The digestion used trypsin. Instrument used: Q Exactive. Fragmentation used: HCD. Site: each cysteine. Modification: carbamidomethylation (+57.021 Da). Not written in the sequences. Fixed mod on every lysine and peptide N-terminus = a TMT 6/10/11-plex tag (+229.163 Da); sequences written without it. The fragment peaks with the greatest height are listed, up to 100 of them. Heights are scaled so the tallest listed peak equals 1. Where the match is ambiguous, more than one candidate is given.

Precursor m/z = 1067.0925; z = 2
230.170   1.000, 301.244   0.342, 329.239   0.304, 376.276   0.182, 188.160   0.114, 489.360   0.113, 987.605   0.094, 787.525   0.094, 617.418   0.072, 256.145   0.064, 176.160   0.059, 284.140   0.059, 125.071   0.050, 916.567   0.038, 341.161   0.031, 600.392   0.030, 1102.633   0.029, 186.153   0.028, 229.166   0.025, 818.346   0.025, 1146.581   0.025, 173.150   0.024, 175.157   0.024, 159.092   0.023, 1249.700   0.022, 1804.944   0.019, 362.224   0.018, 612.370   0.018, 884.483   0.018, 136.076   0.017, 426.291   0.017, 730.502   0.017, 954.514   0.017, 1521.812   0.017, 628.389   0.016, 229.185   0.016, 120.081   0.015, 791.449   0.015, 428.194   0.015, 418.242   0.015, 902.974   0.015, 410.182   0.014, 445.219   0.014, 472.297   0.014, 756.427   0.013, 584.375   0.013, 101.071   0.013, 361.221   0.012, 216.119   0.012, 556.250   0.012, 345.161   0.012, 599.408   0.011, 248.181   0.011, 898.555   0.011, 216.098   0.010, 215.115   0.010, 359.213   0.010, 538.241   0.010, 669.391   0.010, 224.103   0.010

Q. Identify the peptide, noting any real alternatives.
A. VPWGSQFDAEGLQLK (99%)

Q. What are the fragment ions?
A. {"y1": 376.276, "y2": 489.360, "y3": 617.418, "y4": 730.502, "y5": 787.525, "y6": 916.567, "y7": 987.605, "y8": 1102.633, "y9": 1249.700, "y12": 1521.812, "y14": 1804.944, "y14(2+)": 902.974, "b1": 329.239, "b2": 426.291, "b3": 612.370, "b4": 669.391, "b5": 756.427, "b6": 884.483, "b8": 1146.581, "y3-18": 599.408, "y3-17": 600.392, "y6-18": 898.555, "a1": 301.244, "a3": 584.375, "SQ internal": 216.098, "PW-28 internal": 256.145, "PW internal": 284.140, "PWG internal": 341.161, "PWGS internal": 428.194, "PWGSQ internal": 556.250, "immonium Q": 101.071, "immonium F": 120.081, "immonium W": 159.092, "intact tag": 230.170}

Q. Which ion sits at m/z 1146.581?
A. The annotation at m/z 1146.581 is b8, which stands for the first 8 residues (VPWGSQFD), charge 1+.

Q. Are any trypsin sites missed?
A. Zero missed sites.

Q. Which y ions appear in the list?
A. y1, y2, y3, y4, y5, y6, y7, y8, y9, y12 and y14.

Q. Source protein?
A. Immunoglobulin-like and fibronectin type III domain-containing protein 1 (Igfn1, Q3KNY0), residues 761 to 775.